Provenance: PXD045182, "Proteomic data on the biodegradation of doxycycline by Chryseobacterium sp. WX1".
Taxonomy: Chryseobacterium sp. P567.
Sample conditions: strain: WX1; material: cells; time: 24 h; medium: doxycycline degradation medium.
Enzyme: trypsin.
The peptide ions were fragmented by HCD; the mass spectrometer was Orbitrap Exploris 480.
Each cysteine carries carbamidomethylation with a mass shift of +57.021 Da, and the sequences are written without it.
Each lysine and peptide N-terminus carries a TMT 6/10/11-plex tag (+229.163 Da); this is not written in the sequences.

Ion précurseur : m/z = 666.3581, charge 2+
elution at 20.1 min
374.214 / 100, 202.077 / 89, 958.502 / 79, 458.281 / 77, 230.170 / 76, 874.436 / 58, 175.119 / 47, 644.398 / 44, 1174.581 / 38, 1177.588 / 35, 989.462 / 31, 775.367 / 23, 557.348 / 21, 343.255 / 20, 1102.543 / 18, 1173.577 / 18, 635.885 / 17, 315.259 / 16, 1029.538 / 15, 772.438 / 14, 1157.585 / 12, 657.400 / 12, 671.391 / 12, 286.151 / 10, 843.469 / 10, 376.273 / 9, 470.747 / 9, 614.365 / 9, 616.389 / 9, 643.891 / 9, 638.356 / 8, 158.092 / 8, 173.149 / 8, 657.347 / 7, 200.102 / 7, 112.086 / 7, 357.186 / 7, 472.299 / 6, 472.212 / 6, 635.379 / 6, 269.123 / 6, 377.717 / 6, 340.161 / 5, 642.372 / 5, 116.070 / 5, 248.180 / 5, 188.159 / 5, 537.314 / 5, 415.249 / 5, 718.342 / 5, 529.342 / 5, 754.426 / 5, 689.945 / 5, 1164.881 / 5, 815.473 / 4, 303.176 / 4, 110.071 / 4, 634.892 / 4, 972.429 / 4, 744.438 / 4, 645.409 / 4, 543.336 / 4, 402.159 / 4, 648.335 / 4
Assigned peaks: y1 (175.119) | y2 (303.176) | y3 (374.214) | y7 (718.342) | y8 (775.367) | y9 (874.436) | y10 (989.462) | b1 (343.255) | b2 (458.281) | b3 (557.348) | b4 (614.365) | b5 (671.391) | b6 (772.438) | b7 (843.469) | b8 (958.502) | b9 (1029.538) | y1-NH3 (158.092) | y2-NH3 (286.151) | y3-NH3 (357.186) | y4-NH3 (472.212) | y10-NH3 (972.429) | b6-H2O (754.426) | a1 (315.259) | a6 (744.438) | parent-H2O^2+ (657.347) | int(AQ) (200.102) | immonium R-NH3 (112.086) | tag ion (230.170)
Candidate sequences:
- LDVGGTADAQR 0.99
Mods: only the fixed ones
Calculated monoisotopic mass: 1330.7044 Da
Matched intensity: 61%
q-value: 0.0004
Neutral mass: 1330.702 Da
Specificity: one end was not made by the enzyme
Order not shown by the fragments: none